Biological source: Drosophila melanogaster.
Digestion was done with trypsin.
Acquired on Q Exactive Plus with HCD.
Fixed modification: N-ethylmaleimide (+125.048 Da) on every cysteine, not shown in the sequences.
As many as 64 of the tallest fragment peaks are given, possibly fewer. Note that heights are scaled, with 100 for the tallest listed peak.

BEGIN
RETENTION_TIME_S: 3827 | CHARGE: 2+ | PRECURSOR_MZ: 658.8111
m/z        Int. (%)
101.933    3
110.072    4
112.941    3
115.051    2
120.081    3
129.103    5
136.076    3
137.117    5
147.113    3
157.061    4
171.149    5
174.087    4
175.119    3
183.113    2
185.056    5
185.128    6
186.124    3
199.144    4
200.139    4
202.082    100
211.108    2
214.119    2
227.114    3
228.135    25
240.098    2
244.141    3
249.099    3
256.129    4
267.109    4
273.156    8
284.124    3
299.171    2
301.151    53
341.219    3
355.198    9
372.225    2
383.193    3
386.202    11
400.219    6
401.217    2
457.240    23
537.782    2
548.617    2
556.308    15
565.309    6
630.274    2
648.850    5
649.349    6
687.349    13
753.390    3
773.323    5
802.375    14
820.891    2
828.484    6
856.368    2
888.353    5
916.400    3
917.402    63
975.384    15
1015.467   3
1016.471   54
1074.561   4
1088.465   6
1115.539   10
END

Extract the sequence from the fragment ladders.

The precursor has m/z 658.8111 and charge 2+, which gives a neutral mass of 1315.608 Da.

Take water plus a proton (19.018) as the start and read the y series from the C-terminus:
y1 185.128: +166.110 = R(+10.01)
y2 299.171: +114.043 = N
y3 386.202: +87.031 = S
y4 457.240: +71.038 = A
y5 556.308: +99.068 = V
y6 687.349: +131.041 = M
y7 802.375: +115.026 = D
y8 917.402: +115.027 = D
y9 1016.471: +99.069 = V
y10 1115.539: +99.068 = V
Spacing between the final y ion and MH+: 201.08 = a gap that fits N + S (order open)

Start at 1.007 (a proton) and follow the b series from the N-terminus:
b2 202.082: +201.075 = a gap that fits N + S (order open)
b3 301.151: +99.069 = V
b4 400.219: +99.068 = V
b6 630.274: +230.055 = a mass that would fit D + D

From these steps alone: [201.075]VVDDMVASNR[Label:13C(6)15N(4)].

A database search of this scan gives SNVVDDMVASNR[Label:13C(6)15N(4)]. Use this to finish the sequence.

SN accounts for the 201.075 gap (calc. 201.075).
Total: 1315.607 Da calculated, 1315.608 Da from the precursor.

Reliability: 99%
Interpreted peaks: 171.149 (int. VV-CO), 174.087 (a2), 185.056 (b2-NH3), 185.128 (y1), 186.124 (int. NV-CO), 199.144 (int. VV), 202.082 (b2), 214.119 (int. NV), 273.156 (a3), 284.124 (b3-NH3), 299.171 (y2), 301.151 (b3), 372.225 (a4), 383.193 (b4-NH3), 386.202 (y3), 400.219 (b4), 457.240 (y4), 556.308 (y5), 630.274 (b6), 687.349 (y6), 802.375 (y7), 917.402 (y8), 1016.471 (y9), 1115.539 (y10)